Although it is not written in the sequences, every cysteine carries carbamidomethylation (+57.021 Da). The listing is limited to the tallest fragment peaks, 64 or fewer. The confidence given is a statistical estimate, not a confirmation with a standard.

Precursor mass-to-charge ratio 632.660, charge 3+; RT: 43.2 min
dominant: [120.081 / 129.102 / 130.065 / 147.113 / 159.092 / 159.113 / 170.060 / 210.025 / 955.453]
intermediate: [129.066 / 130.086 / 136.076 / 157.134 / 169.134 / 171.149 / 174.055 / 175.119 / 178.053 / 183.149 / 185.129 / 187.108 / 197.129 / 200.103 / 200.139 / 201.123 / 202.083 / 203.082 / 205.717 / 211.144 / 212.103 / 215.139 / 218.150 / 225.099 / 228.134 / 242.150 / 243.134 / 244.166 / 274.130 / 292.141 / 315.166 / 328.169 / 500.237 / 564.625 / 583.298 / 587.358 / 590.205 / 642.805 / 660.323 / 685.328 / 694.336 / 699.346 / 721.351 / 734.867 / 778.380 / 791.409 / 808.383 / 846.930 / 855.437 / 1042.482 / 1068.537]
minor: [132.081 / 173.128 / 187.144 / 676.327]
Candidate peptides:
1. SVQLAIEITTNSQEAAAK plus a sodium ion in place of a proton (+21.982 Da), site not determined (possible)
Neutral mass: 1894.958 Da
Fragment ions:
159.113,a2
129.102,y1-H2O
147.113,y1
130.086,y1-NH3
187.108,b2
791.409,y15++
734.867,y14++
315.166,b3
855.437,y16++
201.123,y2-NH3
218.150,y2
846.930,y16-NH3++
642.805,y12++
699.346,y13++
200.139,y2-H2O

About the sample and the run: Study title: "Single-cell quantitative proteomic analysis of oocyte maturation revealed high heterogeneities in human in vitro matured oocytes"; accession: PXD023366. Sample source (organism): Homo sapiens. Conditions of this sample: material: oocyte (single cell); time: metaphase II; treatment: in vitro maturation. The protein sample was treated with trypsin for digestion. The measurements used Q Exactive HF as the mass spectrometer and HCD for fragmentation.